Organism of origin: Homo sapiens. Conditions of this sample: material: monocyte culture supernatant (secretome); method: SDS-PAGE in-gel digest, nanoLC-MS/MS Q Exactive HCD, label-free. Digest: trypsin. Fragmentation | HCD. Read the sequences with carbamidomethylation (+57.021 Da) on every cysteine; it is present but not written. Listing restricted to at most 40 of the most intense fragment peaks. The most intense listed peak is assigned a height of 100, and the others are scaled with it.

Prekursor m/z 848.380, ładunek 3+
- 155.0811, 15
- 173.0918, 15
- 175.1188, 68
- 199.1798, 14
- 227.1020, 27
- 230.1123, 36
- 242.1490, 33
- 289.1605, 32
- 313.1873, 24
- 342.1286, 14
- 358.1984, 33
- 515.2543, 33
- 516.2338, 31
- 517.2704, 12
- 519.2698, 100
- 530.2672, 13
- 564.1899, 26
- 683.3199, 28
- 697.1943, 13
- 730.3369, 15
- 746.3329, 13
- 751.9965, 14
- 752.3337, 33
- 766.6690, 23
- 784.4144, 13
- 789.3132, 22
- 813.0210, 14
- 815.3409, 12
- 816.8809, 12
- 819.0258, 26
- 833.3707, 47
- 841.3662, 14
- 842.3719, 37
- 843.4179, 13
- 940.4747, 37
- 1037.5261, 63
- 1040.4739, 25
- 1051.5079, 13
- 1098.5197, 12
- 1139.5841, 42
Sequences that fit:
#1 [+43.0058]-AEPEDHYFLMTEPPLNTPENR (fairly confident, 90%)
Chemical formula: C111H163N29O38S; Intensity explained: 41%; Cleavages seen: 7 of 20; Taxon: Homo sapiens; Order taken from the database: A1-E12, N16-T17, P18-E19
Annotated peaks: 175.12 = y1, 289.16 = y2, 342.13 = int. PED, 515.25 = y4, 519.27 = y9^2+, 730.34 = y6, 789.31 = int. PEDHYF, 842.37 = prec-H2O^3+, 843.42 = y7, 940.47 = y8, 1037.53 = y9